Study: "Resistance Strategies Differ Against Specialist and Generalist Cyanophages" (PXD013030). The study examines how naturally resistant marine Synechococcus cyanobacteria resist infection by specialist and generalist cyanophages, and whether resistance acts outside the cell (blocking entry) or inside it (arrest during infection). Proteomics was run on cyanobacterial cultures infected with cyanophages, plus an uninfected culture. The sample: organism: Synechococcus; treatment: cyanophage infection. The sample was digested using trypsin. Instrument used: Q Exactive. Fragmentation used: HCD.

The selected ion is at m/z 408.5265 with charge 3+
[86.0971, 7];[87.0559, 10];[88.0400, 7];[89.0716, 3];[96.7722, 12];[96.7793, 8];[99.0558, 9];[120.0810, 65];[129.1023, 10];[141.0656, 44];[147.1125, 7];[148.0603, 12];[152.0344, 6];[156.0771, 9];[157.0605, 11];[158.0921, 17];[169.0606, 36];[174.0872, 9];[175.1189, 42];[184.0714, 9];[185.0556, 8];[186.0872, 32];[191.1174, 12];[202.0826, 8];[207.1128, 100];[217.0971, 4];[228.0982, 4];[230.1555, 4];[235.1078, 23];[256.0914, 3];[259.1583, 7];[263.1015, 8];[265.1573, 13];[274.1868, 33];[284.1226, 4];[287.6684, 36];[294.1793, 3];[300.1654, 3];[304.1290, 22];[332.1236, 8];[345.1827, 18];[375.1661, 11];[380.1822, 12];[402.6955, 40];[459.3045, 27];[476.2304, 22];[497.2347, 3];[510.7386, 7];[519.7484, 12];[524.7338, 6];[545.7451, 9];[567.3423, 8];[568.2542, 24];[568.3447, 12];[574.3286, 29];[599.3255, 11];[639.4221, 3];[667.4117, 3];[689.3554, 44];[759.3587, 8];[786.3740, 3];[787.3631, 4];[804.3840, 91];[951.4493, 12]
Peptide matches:
1. ANSFDDDK[Carbamidomethyl]VR (90%)
Elemental formula: C50H78N16O20; Calculated monoisotopic mass: 1222.5578 Da; Cleavages seen: 8 of 9; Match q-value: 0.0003
Fragment ions: 87.0559 -> imm N | 88.0400 -> imm D | 120.0810 -> imm F | 158.0921 -> a2+ | 169.0606 -> b2-NH3+ | 174.0872 -> internal-NS-CO | 175.1189 -> y1+ | 184.0714 -> internal-NS-H2O | 186.0872 -> b2+ | 202.0826 -> internal-NS | 207.1128 -> internal-SF-CO | 217.0971 -> internal-SF-H2O | 230.1555 -> y3++ | 235.1078 -> internal-SF | 256.0914 -> b3-NH3+ | 263.1015 -> internal-FD | 274.1868 -> y2+ | 287.6684 -> y4++ | 345.1827 -> y5++ | 402.6955 -> y6++ | 459.3045 -> y3+ | 476.2304 -> y7++ | 510.7386 -> y8-H2O++ | 519.7484 -> y8++ | 568.2542 -> y9-NH3++ | 574.3286 -> y4+ | 689.3554 -> y5+ | 786.3740 -> y6-H2O+ | 787.3631 -> y6-NH3+ | 804.3840 -> y6+ | 951.4493 -> y7+